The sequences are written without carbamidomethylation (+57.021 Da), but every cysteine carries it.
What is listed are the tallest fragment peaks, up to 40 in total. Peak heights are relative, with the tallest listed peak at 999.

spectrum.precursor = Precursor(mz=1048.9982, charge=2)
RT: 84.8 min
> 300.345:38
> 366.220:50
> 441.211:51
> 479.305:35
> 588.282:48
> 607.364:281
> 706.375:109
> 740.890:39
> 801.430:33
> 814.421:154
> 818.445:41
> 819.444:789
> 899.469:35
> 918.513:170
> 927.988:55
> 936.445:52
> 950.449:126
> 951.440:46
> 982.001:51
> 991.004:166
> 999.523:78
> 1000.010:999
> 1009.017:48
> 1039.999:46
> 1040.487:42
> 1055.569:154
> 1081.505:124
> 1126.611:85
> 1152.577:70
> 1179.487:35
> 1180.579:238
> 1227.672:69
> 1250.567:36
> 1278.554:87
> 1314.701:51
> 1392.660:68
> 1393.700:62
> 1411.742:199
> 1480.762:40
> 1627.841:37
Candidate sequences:
* GSGGLFS(ph)PSTAHVPDGALGQR(+6), probability 0.99
Chemical formula: C80[13C]6H136N27O32P; Monoisotopic mass: 2095.9784 Da; Mass error: +1.7 ppm; Residues whose order the peaks leave open: G1-S7, S9-T10, P14-D15, G16-A17, G19-R21
Fragment annotation: y3 366.22, y4 479.31, b7-H3PO4 588.28, y6 607.36, y14²⁺ 706.38, y15-H3PO4²⁺ 740.89, y8-H2O 801.43, y16-H3PO4²⁺ 814.42, y8 819.44, y18-H3PO4²⁺ 899.47, y9 918.51, y19-H3PO4²⁺ 927.99, parent-H3PO4²⁺ 1000.01, parent-H2O²⁺ 1040.00, parent-NH3²⁺ 1040.49, y10 1055.57, b12-H3PO4 1081.51, y11 1126.61, b12 1179.49, b13-H3PO4 1180.58, a13 1250.57, b13 1278.55, y13 1314.70, b15-H3PO4 1392.66, y14 1411.74, y15-H3PO4 1480.76, y16-H3PO4 1627.84

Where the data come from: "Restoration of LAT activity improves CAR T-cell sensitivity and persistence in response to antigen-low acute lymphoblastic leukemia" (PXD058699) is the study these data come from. Sample origin: Homo sapiens. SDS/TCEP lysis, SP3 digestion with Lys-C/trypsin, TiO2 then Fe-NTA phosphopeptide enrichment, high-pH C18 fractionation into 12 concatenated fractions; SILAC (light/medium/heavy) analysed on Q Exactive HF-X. Sample conditions: strain: Jurkat (CD22BBz CAR clone) co-incubated with NALM6; material: cells; time: 15 min co-incubation; extract: phosphopeptides (TiO2 and Fe-NTA enrichment); fraction: high pH fraction 11. Digestion: trypsin. The fragmentation method was HCD, and the measurements were made on Q Exactive HF-X.